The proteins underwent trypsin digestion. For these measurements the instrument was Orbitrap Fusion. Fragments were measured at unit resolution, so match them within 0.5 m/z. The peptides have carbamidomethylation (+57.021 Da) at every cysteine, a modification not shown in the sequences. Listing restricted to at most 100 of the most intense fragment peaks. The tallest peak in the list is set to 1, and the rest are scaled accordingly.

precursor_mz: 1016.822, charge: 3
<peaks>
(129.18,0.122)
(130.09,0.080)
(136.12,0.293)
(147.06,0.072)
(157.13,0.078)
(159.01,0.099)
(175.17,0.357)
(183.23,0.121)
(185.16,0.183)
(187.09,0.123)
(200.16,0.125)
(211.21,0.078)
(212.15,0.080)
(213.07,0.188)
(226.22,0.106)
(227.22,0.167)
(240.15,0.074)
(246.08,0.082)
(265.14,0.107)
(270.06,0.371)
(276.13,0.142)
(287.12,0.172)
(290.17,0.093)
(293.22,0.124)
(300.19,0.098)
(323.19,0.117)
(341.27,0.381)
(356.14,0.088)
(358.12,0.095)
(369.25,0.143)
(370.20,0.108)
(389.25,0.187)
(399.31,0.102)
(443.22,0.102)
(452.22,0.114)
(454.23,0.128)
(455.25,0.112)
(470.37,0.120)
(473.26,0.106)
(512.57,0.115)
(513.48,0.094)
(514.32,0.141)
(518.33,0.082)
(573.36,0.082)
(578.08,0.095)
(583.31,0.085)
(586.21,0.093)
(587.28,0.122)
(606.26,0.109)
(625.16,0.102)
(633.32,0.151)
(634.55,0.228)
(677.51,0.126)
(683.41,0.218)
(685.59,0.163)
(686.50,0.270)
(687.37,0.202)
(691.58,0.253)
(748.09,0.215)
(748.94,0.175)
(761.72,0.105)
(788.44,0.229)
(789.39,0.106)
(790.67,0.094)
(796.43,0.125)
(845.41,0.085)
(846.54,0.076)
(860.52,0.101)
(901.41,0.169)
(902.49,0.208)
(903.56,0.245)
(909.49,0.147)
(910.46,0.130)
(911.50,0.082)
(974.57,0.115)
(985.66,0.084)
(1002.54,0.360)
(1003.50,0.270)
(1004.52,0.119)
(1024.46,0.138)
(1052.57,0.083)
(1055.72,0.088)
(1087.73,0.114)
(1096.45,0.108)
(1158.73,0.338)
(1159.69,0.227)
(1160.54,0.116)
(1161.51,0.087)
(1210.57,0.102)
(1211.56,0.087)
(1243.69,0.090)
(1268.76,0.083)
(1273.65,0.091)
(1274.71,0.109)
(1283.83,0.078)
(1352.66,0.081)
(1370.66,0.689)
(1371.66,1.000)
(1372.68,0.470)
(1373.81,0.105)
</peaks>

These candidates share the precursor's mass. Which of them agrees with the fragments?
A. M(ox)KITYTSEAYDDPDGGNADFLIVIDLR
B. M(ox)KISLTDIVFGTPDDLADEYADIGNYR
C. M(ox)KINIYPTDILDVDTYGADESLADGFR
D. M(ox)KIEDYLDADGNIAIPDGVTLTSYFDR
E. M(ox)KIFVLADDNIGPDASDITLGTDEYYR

The answer is M(ox)KIEDYLDADGNIAIPDGVTLTSYFDR, option D. b and y ions that find a matching peak: 6 for A, 8 for B, 4 for C, 26 for D and 10 for E.

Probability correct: 99%
Identified fragments:
Y immonium: 136.12
y1-H2O: 157.13
y1: 175.17
b2: 276.13
y2: 290.17
b3: 389.25
b4: 518.33
y4-NH3: 583.31
b5: 633.32
b11++: 634.55
y5: 687.37
b12++: 691.58
b13++: 748.09
y6: 788.44
y6 13C: 789.39
b6: 796.43
y7: 901.41
b7: 909.49
b18++: 974.57
y8: 1002.54
y8 13C: 1003.50
b8 or b19++: 1024.46
y10: 1158.73
y10 13C: 1159.69
b10: 1210.57
b10 13C: 1211.56
y11: 1273.65
y12-H2O: 1352.66
y12: 1370.66